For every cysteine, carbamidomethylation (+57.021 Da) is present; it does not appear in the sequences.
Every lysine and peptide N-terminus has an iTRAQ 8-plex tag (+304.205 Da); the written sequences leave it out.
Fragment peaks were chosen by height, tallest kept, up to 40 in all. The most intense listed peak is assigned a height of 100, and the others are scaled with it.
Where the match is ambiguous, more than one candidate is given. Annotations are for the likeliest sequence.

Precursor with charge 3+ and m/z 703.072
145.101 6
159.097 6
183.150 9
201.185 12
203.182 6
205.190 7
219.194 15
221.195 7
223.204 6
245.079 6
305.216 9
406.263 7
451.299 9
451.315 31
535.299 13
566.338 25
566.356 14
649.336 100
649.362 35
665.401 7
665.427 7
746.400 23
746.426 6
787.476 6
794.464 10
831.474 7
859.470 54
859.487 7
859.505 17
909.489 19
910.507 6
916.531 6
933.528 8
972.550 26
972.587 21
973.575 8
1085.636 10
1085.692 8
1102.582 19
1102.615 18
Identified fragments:
451.315	y1
566.338	y2
665.401	y3
794.464	y4
909.489	y5
406.263	b1
535.299	b2
649.336	b3
746.400	b4
859.487	b5
972.550	b6
1085.636	b7
Shortlist:
1) TENPLILIDEVDK: secure
Calculated mass: 2106.2034 Da | Backbone bonds with an ion: 12 of 12 | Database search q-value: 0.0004 | Protein match: Lon protease homolog, mitochondrial (LONP1, A0ABI7ZML1) | Position in protein: 583-595 | Organism: Felis catus | Measured neutral mass: 2106.194 Da

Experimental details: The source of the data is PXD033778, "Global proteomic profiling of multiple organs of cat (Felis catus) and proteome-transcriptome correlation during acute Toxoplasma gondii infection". The sample under study is from Felis catus. Sample conditions: time: 7 days post-infection. Protein digestion was performed with trypsin. Recorded on TripleTOF 5600.